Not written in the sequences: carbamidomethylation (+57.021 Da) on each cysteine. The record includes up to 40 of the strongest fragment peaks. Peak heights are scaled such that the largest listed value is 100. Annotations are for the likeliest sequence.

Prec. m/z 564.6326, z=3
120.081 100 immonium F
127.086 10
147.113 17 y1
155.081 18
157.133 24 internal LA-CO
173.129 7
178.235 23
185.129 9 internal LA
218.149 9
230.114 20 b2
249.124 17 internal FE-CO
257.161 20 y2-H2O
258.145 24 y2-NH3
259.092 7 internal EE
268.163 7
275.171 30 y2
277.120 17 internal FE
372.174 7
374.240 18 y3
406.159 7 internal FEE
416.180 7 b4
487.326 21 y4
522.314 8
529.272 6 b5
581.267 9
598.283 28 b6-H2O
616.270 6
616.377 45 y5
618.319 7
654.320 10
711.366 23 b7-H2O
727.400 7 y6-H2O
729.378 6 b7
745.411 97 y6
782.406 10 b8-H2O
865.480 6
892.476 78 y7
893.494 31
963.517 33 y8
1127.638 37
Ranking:
#1 TQEGISLAFEELVQK | high
Mods: none; Precursor neutral mass: 1690.876 Da

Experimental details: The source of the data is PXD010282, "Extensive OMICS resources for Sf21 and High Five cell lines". The study's record names Spodoptera frugiperda and Trichoplusia ni. The sample: strain: High Five; material: cells; extract: tryptic peptides, high pH reversed-phase prefractionated; method: MaxQuant Andromeda peak list, HCD FTMS. Proteolytic enzyme: trypsin. Fragment peaks have been charge-reduced to 1+ wherever their charge could be determined.